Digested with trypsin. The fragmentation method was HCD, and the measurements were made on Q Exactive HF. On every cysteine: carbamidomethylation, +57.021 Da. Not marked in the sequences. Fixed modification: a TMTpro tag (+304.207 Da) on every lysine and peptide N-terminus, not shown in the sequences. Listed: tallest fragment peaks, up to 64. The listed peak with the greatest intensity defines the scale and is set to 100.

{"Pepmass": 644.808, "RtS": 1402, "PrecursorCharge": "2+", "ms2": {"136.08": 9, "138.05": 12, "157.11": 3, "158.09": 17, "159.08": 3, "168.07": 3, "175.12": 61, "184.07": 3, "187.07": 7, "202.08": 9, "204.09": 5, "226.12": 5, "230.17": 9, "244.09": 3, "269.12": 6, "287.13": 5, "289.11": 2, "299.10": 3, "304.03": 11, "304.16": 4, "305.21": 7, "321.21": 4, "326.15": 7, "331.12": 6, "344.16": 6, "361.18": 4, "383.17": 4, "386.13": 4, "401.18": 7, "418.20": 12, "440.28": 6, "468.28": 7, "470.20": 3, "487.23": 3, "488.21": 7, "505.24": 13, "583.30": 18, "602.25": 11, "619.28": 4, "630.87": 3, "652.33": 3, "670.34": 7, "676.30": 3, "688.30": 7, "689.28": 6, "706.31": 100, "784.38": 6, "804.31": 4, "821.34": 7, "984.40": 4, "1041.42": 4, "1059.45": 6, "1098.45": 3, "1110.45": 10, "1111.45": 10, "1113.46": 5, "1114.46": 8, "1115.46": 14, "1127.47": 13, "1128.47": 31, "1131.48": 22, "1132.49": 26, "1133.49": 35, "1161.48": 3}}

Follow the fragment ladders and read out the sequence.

The precursor ion (m/z 644.808, charge 2+) has a neutral mass of 1287.601 Da.

y ladder as read from the C-terminus, with water plus a proton (19.018) as the base:
y1 175.12: +156.10 = R
y2 304.16: +129.04 = E
y3 361.18: +57.02 = G
y4 418.20: +57.02 = G
y5 505.24: +87.04 = S
y6 619.28: +114.04 = N
y7 706.31: +87.03 = S
y8 821.34: +115.03 = D
From the final y ion to the full peptide (MH+): 467.27 = Y with the terminal +304.21

b-ion ladder, read starting at the N-terminus, from a single proton (1.007):
b1 468.28: +467.27 = Y with the terminal +304.21
b2 583.30: +115.02 = D
b3 670.34: +87.04 = S
b4 784.38: +114.04 = N

The spectrum is assigned to YDSNSGGER, calculated mass 1287.602 Da.

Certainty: firm
Fragment matches:
y1 +R	175.12
y2 +E	304.16
y3 +G	361.18
y4 +G	418.20
y5 +S	505.24
y6 +N	619.28
y7 +S	706.31
y8 +D	821.34
b1 +Y	468.28
b2 +D	583.30
b3 +S	670.34
b4 +N	784.38
y1-18	157.11
y1-17	158.09
y2-17	287.13
y3-17	344.16
y4-17	401.18
y5-18	487.23
y5-17	488.21
y6-17	602.25
y7-18	688.30
y7-17	689.28
y8-17	804.31
b3-18	652.33
a1	440.28
int(GE-28)	159.08
int(SN-18)	184.07
int(GE)	187.07
int(SN)	202.08
int(GGE)	244.09
int(SNS)	289.11
int(SGGE)	331.12
imm Y	136.08
cleaved tag	305.21